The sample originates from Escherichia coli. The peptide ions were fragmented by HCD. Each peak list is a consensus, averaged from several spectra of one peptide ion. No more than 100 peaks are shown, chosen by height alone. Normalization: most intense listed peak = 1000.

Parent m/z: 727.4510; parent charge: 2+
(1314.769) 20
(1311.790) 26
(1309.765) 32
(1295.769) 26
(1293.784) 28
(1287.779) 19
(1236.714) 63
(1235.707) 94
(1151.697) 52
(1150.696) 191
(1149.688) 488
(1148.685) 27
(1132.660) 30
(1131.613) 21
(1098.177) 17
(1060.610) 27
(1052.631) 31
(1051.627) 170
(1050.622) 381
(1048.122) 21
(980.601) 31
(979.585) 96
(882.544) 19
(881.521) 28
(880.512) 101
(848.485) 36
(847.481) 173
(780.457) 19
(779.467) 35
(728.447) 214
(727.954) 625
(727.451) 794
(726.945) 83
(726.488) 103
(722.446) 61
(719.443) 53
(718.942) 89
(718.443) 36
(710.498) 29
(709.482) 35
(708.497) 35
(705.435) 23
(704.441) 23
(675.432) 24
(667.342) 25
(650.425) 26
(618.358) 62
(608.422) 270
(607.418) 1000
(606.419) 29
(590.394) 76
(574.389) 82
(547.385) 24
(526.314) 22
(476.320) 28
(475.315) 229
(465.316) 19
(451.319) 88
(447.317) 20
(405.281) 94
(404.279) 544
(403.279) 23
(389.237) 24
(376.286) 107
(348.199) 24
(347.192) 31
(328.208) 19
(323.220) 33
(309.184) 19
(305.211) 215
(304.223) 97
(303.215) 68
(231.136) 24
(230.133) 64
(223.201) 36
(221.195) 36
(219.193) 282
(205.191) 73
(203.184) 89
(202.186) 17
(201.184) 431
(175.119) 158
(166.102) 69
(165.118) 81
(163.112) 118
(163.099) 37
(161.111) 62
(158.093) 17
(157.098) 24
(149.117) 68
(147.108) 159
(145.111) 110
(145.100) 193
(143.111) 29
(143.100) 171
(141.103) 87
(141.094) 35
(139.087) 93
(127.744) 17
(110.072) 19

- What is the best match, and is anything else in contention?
  1. [iTRAQ8plex]-VAVTGN[Deamidated]K[iTRAQ8plex]R [secure, 99%]

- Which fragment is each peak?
  158.093 [y1-NH3+]; 175.119 [y1+]; 305.211 [tag ion]; 376.286 [a1+]; 404.279 [b1+]; 405.281 [b1+ iso1]; 447.317 [a2+]; 475.315 [b2+]; 476.320 [b2+ iso1]; 574.389 [b3+]; 590.394 [y2-NH3+]; 607.418 [y2+]; 608.422 [y2+ iso1]; 675.432 [b4+]; 704.441 [y3-H2O+]; 718.443 [parent-H2O++]; 718.942 [parent-NH3++]; 719.443 [parent-NH3++ iso1]; 722.446 [y3+]; 727.451 [parent++]; 727.954 [parent++ iso1]; 728.447 [parent++ iso2]; 779.467 [y4+]; 780.457 [y4+ iso1]; 847.481 [b6+]; 848.485 [b6+ iso1]; 880.512 [y5+]; 881.521 [y5+ iso1]; 979.585 [y6+]; 980.601 [y6+ iso1]; 1050.622 [y7+]; 1051.627 [y7+ iso1]; 1052.631 [y7+ iso2]

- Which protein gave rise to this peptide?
  Large ribosomal subunit protein uL13 (rplM, P0AA10), residues 62 to 69.